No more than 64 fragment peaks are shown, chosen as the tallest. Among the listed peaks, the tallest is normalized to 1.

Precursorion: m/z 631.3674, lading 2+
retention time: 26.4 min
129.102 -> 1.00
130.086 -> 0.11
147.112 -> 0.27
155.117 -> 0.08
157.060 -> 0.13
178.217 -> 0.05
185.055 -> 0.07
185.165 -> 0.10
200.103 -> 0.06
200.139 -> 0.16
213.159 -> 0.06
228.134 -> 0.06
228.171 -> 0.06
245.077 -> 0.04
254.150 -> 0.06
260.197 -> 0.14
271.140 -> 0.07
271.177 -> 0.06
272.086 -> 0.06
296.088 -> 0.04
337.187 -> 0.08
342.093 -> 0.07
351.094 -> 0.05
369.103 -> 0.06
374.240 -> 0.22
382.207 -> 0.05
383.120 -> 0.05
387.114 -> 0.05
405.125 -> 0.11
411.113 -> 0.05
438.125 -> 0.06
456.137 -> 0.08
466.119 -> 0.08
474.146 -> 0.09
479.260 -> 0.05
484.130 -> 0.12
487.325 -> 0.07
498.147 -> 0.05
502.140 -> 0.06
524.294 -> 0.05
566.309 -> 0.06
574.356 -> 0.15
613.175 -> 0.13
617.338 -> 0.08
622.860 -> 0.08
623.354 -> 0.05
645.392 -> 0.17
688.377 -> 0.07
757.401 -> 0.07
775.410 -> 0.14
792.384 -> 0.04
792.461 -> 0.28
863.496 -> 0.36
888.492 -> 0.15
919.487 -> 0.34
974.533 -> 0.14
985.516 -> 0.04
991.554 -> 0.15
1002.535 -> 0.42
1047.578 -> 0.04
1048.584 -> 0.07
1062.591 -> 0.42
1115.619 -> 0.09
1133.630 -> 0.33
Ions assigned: 147.112: y1 +K | 260.197: y2 +I | 374.240: y3 +N | 487.325: y4 +I | 574.356: y5 +S | 645.392: y6 +A | 792.461: y7 +F | 863.496: y8 +A | 991.554: y9 +Q | 1062.591: y10 +A | 1133.630: y11 +A | 200.139: b2 +KA | 271.177: b3 +A | 617.338: b6 +QAF | 688.377: b7 +A | 775.410: b8 +S | 888.492: b9 +I | 1002.535: b10 +N | 1115.619: b11 +I | 129.102: y1-H2O | 130.086: y1-NH3 | 974.533: y9-NH3 | 254.150: b3-NH3 | 382.207: b4-NH3 | 757.401: b8-H2O | 985.516: b10-NH3 | 200.103: internal AQ | 228.134: internal IN | 271.140: internal AAQ
Peptide call: KAAQAFASINIK
Assignment confidence: firm
PTMs: none
Formula: C57H96N16O16
Calculated mass: 1260.7190 Da
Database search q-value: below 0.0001
Source protein: dipeptidase E (Fjoh_1768, A5FJ18)
Protein's organism: Flavobacterium johnsoniae
Neutral mass: 1260.720 Da

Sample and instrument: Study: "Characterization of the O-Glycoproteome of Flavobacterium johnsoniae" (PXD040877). Sample source (organism): Flavobacterium johnsoniae UW101. Experimental condition: strain: UW101; extract: SDS-PAGE gel bands, trypsin digest. Proteolysis was carried out with trypsin. Source instrument: Orbitrap Fusion Lumos.